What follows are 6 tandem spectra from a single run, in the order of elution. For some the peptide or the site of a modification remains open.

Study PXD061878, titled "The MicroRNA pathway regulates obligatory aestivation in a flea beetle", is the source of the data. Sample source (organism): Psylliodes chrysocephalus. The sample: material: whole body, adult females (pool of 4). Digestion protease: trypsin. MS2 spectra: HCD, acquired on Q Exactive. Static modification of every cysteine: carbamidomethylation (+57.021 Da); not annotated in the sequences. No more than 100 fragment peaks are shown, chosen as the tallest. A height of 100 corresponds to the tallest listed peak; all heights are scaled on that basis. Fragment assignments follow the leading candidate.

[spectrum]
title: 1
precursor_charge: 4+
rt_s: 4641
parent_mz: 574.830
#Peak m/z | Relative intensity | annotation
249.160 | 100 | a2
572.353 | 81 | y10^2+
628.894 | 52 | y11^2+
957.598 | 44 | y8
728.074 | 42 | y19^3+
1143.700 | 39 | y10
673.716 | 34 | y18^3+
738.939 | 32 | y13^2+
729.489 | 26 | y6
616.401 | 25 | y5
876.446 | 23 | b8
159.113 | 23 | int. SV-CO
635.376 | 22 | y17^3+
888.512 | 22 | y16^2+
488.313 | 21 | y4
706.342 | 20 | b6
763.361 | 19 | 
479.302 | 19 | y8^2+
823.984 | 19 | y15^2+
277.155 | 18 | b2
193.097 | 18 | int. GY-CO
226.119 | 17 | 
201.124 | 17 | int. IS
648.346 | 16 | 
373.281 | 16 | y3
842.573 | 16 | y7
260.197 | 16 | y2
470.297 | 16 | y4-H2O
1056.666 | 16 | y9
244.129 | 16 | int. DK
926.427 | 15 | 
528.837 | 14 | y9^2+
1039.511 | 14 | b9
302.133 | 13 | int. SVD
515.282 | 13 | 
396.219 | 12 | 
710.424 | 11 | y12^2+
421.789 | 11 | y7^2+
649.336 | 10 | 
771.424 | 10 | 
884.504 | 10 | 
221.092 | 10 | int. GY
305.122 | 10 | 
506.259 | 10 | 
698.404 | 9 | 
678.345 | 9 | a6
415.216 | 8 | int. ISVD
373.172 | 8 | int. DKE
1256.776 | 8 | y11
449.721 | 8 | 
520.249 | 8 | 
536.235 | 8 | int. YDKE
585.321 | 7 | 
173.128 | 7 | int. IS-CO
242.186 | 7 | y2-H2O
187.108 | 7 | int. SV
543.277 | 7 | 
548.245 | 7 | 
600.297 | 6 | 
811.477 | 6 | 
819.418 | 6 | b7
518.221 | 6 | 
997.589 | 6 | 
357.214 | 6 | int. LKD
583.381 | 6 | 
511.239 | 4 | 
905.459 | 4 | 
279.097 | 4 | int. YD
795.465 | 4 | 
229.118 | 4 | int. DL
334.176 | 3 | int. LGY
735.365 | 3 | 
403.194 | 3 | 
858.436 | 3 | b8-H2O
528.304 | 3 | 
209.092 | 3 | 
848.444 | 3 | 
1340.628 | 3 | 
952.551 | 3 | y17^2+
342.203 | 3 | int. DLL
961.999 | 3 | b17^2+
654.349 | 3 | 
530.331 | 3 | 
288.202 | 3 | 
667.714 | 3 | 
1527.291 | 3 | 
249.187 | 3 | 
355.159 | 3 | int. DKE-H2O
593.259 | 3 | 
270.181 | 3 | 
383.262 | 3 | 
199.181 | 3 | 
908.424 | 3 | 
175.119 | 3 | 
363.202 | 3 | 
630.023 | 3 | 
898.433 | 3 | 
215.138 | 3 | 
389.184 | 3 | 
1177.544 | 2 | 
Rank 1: LYDKEGLGYISVDLLKDILK picked at isotope +1 [very strong, 99%]
Organism: Psylliodes chrysocephalus

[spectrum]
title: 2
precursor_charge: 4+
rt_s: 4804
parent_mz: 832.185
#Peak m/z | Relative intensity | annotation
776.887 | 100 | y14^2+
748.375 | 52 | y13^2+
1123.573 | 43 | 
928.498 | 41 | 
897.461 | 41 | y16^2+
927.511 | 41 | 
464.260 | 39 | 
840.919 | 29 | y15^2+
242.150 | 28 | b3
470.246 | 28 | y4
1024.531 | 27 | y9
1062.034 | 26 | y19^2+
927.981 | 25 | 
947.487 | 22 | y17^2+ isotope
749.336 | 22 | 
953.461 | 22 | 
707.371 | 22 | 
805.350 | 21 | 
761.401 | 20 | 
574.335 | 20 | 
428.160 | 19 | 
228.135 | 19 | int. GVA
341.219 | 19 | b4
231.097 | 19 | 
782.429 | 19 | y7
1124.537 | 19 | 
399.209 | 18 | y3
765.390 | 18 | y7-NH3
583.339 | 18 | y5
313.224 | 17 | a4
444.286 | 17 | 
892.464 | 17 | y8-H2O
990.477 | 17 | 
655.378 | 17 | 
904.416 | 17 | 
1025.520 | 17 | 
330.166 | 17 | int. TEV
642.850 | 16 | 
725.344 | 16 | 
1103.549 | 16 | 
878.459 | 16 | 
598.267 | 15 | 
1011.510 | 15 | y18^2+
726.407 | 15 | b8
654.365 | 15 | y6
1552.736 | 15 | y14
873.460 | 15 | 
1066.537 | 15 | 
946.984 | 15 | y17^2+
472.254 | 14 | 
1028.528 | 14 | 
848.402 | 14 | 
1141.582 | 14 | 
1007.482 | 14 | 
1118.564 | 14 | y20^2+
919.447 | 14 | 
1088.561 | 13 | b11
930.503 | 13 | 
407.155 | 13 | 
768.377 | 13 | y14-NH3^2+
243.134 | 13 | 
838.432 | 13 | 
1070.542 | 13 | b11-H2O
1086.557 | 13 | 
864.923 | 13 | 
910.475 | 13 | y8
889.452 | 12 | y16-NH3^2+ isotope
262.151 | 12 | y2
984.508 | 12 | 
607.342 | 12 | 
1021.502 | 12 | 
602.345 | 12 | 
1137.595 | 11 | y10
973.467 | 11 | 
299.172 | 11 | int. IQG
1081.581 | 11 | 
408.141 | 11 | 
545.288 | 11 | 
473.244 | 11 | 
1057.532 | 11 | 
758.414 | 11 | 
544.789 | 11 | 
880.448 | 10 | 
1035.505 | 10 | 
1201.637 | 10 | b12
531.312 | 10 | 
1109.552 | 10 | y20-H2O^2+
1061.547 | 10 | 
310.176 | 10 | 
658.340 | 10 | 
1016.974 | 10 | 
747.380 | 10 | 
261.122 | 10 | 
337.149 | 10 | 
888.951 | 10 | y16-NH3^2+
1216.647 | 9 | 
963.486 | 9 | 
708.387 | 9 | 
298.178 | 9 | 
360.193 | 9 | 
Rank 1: AIGVASQVFNTLTEVIQGPCTLNQQALAHSR picked at isotope +2 [very strong, 99%]
Organism: Psylliodes chrysocephalus

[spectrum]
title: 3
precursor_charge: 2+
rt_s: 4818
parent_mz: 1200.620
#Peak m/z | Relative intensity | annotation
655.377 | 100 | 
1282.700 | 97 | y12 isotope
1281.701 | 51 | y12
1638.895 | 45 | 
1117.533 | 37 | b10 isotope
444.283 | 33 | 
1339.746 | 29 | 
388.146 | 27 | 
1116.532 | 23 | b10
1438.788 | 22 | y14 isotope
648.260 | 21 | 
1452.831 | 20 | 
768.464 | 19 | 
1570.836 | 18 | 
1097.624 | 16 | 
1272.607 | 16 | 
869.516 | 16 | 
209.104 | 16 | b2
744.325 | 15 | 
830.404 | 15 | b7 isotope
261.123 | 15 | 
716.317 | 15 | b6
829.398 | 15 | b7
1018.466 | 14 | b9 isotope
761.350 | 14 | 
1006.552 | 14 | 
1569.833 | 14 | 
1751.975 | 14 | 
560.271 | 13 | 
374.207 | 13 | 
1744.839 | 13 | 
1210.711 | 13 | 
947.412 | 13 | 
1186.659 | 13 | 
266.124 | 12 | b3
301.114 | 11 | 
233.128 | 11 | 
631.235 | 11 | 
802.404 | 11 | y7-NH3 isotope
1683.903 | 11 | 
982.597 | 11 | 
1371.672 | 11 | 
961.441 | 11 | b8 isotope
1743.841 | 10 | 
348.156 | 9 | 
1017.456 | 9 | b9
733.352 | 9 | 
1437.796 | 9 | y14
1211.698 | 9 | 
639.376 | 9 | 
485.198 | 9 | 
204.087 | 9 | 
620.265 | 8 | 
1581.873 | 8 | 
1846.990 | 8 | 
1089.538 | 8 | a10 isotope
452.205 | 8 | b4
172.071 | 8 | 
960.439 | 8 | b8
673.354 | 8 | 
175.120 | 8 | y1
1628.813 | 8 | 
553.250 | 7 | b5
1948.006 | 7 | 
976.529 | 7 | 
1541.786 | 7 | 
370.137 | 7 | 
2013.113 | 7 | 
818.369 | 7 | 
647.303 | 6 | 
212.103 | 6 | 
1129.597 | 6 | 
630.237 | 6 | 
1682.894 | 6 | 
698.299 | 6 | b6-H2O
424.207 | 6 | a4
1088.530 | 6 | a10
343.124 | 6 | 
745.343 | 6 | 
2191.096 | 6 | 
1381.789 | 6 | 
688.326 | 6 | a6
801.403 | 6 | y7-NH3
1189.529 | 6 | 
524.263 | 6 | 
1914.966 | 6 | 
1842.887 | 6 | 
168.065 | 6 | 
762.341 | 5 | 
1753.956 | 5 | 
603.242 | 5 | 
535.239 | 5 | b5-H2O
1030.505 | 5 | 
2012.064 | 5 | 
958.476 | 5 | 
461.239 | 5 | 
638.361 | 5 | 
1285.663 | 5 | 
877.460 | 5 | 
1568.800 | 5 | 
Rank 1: AHGWTYLMGVPPIGVLAELCGR picked at isotope +3 [strong, 90%]
Organism: Psylliodes chrysocephalus

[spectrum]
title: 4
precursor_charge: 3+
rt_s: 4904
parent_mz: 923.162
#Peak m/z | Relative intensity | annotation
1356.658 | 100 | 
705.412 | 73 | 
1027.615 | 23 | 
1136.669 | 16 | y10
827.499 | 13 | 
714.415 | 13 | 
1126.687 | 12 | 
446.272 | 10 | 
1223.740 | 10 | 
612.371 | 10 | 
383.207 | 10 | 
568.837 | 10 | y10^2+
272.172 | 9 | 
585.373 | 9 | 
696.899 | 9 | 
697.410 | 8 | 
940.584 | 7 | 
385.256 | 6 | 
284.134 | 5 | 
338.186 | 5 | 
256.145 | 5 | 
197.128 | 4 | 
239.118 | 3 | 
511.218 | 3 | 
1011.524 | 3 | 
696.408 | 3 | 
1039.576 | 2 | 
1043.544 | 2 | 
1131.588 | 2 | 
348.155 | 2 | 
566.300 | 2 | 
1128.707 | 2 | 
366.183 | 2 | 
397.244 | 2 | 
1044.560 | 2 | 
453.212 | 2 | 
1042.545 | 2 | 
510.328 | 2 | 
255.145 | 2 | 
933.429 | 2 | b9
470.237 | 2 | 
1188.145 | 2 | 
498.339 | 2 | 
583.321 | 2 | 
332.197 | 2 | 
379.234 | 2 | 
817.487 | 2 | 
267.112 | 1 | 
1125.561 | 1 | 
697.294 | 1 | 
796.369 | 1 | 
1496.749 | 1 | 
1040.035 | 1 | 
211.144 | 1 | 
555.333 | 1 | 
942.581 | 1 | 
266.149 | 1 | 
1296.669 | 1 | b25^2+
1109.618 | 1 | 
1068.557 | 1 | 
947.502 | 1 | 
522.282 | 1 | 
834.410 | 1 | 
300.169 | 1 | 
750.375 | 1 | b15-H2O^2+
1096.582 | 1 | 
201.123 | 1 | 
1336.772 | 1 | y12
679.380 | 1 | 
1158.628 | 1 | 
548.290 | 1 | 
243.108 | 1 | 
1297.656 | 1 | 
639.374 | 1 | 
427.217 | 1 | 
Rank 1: FGEEADGKVPVSTISIPPLGEILELR picked at isotope +1 [very weak, 30%]; alternatively NPSGFDTATINVRVLDRPGKPENLR picked at isotope +1 [very weak, 15%]; alternatively anything else [weak, 55%]
More than one peptide fits the precursor and some of the fragments.

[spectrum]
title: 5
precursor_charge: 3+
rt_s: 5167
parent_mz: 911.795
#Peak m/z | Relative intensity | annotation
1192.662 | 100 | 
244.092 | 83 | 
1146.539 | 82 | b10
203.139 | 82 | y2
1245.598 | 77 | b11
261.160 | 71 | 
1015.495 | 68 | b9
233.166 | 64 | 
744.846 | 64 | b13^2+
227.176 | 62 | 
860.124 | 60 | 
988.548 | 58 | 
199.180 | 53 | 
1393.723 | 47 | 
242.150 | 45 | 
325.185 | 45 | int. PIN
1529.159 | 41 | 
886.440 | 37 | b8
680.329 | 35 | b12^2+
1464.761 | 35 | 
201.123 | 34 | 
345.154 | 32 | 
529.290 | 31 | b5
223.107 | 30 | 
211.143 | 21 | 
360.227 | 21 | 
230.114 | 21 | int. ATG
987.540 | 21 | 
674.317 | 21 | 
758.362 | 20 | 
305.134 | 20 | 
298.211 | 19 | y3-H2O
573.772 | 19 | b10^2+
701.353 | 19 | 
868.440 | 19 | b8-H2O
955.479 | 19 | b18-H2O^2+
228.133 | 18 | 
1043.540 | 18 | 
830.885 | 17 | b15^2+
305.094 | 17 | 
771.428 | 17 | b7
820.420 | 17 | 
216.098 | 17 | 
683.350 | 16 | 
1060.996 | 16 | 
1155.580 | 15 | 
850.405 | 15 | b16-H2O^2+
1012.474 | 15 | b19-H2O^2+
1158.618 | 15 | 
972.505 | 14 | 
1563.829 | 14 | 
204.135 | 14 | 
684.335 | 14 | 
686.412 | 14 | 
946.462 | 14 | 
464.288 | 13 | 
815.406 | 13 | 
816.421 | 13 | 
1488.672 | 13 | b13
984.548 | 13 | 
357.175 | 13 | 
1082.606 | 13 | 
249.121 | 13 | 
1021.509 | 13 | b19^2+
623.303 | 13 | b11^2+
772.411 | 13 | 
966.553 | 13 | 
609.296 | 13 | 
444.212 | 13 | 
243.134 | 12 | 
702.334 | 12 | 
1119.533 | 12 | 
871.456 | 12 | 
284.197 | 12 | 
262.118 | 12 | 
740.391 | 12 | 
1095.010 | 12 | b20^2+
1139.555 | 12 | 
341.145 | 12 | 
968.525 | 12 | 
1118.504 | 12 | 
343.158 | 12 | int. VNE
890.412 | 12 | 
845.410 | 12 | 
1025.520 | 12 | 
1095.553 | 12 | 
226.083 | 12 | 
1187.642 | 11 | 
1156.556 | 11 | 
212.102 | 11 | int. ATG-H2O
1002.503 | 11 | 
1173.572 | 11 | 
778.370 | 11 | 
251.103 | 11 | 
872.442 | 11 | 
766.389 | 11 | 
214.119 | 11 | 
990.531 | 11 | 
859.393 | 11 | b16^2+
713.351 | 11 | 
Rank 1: LASEKELDEMVNEATGPINFTQLLA [very strong, 99%]
Organism: Psylliodes chrysocephalus

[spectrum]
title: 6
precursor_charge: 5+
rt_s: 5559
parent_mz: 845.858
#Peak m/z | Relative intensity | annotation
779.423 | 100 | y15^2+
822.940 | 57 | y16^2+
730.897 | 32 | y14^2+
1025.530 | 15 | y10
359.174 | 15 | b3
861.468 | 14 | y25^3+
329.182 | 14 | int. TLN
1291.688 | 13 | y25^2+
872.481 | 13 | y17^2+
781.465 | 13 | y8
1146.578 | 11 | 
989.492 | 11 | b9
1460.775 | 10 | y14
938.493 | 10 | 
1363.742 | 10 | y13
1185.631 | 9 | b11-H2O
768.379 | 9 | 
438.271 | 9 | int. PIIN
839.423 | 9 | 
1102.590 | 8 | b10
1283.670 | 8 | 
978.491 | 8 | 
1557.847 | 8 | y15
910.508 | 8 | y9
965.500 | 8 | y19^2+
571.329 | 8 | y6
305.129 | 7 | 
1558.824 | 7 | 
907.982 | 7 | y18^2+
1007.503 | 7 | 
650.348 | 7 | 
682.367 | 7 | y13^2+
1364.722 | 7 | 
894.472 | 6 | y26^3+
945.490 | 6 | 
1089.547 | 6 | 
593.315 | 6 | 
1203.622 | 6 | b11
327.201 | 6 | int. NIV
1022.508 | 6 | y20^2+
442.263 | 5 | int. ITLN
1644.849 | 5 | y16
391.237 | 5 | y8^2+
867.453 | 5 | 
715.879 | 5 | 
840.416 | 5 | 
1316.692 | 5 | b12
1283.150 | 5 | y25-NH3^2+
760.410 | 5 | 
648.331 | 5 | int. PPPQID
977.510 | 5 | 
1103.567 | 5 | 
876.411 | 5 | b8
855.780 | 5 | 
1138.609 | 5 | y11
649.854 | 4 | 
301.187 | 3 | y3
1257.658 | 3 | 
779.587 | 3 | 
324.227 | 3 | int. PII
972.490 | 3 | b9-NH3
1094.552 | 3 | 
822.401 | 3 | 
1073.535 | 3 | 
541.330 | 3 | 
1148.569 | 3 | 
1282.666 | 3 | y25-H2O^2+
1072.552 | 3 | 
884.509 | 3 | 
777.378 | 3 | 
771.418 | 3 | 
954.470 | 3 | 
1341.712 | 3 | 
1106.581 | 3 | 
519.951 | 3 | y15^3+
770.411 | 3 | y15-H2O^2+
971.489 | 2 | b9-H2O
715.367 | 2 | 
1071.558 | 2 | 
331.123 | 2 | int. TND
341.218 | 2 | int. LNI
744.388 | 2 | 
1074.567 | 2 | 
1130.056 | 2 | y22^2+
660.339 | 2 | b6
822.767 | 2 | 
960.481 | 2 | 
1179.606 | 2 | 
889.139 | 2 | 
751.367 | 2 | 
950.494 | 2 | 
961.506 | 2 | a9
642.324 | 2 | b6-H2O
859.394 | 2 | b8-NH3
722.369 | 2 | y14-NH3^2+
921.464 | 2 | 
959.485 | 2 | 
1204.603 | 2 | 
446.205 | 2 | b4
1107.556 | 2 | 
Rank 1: NLMSTLSELITLNIVPIINTNDAVSPPPQIDEPIGGRPGK picked at isotope +1 [strong, 95%]
Organism: Psylliodes chrysocephalus